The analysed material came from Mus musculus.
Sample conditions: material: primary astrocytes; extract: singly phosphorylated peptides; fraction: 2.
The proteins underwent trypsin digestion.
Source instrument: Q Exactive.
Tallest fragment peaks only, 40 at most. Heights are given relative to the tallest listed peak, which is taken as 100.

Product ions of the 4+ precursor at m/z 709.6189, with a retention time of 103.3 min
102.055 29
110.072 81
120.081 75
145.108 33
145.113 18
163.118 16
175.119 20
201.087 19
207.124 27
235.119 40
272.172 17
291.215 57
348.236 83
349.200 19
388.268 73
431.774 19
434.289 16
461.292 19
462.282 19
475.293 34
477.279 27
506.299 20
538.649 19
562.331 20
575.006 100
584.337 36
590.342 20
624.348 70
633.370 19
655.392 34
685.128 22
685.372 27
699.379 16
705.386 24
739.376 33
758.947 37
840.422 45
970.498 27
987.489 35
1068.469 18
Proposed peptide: (itraq4)-GFLQK(itraq4)SPS(ph)K(itraq4)EPHFTDFEGK(itraq4)
Match confidence: moderate
Competing matches: (itraq4)-GFLQK(itraq4)S(ph)PSK(itraq4)EPHFTDFEGK(itraq4), very weak
Same sequence; the site is what is uncertain.
Source protein: Sodium-coupled neutral amino acid transporter 3 (Slc38a3, Q9DCP2) | Organism: Mus musculus | Precursor neutral mass: 2834.446 Da
Peaks accounted for (first sequence): immonium E 102.06; immonium H 110.07; immonium F 120.08; intact tag 145.11; int PH-CO 207.12; int PH 235.12; y_1 291.22; y_2 348.24; b_2 349.20; b_5++ 431.77; a_3 434.29; b_3 462.28; b_6++ 475.29; y_3 477.28; b_4 590.34; y_4 624.35; precursor-H3PO4++++ 685.13; y_5 739.38; b_10-H3PO4++ 758.95; y_6 840.42; y_7 987.49